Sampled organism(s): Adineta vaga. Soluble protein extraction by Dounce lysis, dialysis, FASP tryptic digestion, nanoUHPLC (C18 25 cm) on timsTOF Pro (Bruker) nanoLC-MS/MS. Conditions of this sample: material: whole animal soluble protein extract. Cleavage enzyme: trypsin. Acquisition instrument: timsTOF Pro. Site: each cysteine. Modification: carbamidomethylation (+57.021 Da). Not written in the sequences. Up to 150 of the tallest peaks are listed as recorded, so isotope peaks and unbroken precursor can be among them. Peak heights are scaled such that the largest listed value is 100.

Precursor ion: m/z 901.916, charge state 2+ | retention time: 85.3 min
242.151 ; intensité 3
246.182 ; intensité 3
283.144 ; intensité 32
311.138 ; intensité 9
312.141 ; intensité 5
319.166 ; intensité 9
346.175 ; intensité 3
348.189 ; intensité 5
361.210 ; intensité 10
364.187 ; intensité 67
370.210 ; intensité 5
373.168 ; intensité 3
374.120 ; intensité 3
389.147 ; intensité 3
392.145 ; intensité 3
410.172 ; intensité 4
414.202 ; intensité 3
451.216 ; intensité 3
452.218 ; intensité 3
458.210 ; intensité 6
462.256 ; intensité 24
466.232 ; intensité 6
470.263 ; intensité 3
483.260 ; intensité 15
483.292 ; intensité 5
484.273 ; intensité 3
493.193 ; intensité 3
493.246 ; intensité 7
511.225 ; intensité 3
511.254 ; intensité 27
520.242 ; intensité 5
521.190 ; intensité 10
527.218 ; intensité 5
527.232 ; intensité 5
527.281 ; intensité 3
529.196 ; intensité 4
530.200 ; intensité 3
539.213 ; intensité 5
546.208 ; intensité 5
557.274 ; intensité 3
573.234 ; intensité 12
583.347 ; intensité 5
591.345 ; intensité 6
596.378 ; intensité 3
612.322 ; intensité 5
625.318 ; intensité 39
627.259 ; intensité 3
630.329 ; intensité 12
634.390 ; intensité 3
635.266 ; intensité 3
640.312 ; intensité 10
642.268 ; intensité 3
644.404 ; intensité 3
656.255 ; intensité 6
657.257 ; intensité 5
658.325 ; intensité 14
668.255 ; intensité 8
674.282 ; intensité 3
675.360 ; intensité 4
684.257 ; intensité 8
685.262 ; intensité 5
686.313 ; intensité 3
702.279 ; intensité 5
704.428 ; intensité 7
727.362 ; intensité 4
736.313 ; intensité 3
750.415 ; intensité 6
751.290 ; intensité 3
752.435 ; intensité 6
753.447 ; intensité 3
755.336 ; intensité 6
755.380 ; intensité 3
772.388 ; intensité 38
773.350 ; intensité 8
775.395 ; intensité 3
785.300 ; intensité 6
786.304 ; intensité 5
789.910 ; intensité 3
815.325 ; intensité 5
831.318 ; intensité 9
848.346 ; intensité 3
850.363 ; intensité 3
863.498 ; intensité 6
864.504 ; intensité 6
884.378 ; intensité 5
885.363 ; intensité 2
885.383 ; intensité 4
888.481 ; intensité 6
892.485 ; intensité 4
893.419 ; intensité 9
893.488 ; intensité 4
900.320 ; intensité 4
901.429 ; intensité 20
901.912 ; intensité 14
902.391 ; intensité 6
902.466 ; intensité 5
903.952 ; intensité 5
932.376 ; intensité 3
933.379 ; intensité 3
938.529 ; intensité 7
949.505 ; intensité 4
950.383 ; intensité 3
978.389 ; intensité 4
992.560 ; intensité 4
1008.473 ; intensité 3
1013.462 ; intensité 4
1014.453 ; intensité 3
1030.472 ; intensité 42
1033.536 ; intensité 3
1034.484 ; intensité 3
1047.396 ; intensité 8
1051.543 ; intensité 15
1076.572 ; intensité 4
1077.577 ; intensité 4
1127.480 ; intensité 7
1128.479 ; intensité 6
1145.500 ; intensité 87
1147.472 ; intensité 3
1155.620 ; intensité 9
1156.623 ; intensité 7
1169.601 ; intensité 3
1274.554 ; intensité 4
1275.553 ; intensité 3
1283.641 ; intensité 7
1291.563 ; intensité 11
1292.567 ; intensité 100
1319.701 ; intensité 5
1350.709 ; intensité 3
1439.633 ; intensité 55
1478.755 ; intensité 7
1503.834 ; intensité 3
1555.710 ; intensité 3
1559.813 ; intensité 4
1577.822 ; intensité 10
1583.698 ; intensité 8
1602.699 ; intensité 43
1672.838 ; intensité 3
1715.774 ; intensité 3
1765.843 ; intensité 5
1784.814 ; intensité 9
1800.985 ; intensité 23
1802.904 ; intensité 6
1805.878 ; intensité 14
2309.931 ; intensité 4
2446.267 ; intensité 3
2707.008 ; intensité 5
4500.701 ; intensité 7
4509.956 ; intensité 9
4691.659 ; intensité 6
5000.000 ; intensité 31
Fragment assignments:
- y2, 246.182
- y3, 361.210
- y4, 462.256
- y5, 625.318
- y6, 772.388
- y7++, 451.216
- y8, 1030.472
- y9, 1145.500
- y10, 1292.567
- y11, 1439.633
- y12, 1602.699
- y13, 1715.774
- b3, 364.187
- b4, 511.254
- b5, 658.325
- b6, 773.350
- y9-H2O, 1127.480
- y10-H2O, 1274.554
- b3-H2O, 346.175
- b4-H2O, 493.246
- b5-H2O, 640.312
- b6-H2O, 755.336
- b7-H2O, 884.378
- a4, 483.260
- a5, 630.329
- p++, 901.912
- int(YF-CO), 283.144
- int(YF), 311.138
- int(DEE), 374.120
- int(FDE), 392.145
- int(FFD), 410.172
- int(YFF), 458.210
- int(FDEE), 521.190
- int(FFDE), 539.213
- int(YFFD), 573.234
- b7-H2O 13C, 885.383
- y9-H2O 13C, 1128.479
- y10-H2O 13C, 1275.553
First choice: SLYFFDEEFYTDVK (confident)
Chemical formula: C87H115N15O27
Calculated monoisotopic mass: 1801.8087 Da
Explained intensity: 55%
Backbone bonds with an ion: 12 of 13
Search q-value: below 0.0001
Precursor neutral mass: 1801.817 Da
Stretches of unproven order: V13-K14
Likely co-fragmented peptide: LQQIIEQWEFLVQK (2+, m/z 901.50): b2 242.151, b3 370.210, b4 483.292, b5 596.378, y5 634.390, y8 1077.577, y10 1319.701